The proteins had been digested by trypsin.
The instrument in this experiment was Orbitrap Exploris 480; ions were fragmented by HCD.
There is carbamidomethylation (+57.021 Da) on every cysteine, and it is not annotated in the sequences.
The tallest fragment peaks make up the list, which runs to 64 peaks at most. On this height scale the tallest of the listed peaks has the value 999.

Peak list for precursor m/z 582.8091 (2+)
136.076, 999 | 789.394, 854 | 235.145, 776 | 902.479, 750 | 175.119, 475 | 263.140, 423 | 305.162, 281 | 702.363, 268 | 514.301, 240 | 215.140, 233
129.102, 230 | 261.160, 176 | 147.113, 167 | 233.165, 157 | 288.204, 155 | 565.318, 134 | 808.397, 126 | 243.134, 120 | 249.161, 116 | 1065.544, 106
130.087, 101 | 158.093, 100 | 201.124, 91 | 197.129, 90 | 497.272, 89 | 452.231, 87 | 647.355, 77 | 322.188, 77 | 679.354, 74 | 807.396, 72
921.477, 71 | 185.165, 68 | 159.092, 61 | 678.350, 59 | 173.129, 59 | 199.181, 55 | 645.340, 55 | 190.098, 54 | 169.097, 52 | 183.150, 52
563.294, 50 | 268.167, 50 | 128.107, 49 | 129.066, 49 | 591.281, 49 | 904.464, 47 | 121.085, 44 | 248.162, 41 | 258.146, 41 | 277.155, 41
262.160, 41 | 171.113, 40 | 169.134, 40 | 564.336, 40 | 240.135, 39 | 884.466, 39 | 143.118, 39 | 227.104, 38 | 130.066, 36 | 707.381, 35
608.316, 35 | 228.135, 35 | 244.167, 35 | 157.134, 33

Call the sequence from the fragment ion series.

The precursor appears at m/z 582.8091 with charge 2+; its neutral mass is 1163.604 Da.

With water plus a proton (19.018) as the starting point, the y ladder from the C-terminus reads:
y1 175.119: +156.101 = R
y2 288.204: +113.085 = L/I
y4 514.301: +226.097 = a gap that may be E + P (this step gives no order)
y5 645.340: +131.039 = M
y6 702.363: +57.023 = G
y7 789.394: +87.031 = S
y8 902.479: +113.085 = L/I
y9 1065.544: +163.065 = Y
How far from the last y ion to MH+? 99.07 = V

Partial sequence: VYLSGM{226.097}LR. Any L could be I.

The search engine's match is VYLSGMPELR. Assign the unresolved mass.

PE accounts for the 226.097 gap (calc. 226.095).
The peptide's calculated mass is 1163.601 Da.

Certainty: confident
Annotation:
m/z 175.119: y1
m/z 288.204: y2
m/z 514.301: y4
m/z 645.340: y5
m/z 702.363: y6
m/z 789.394: y7
m/z 902.479: y8
m/z 1065.544: y9
m/z 263.140: b2
m/z 158.093: y1-17
m/z 497.272: y4-17
m/z 884.466: y8-18
m/z 235.145: a2
m/z 173.129: int LS-28
m/z 201.124: int LS
m/z 215.140: int EL-28
m/z 227.104: int PE
m/z 240.135: int LSG-18
m/z 243.134: int EL
m/z 249.161: int YL-28
m/z 258.146: int LSG
m/z 277.155: int YL
m/z 136.076: imm. Y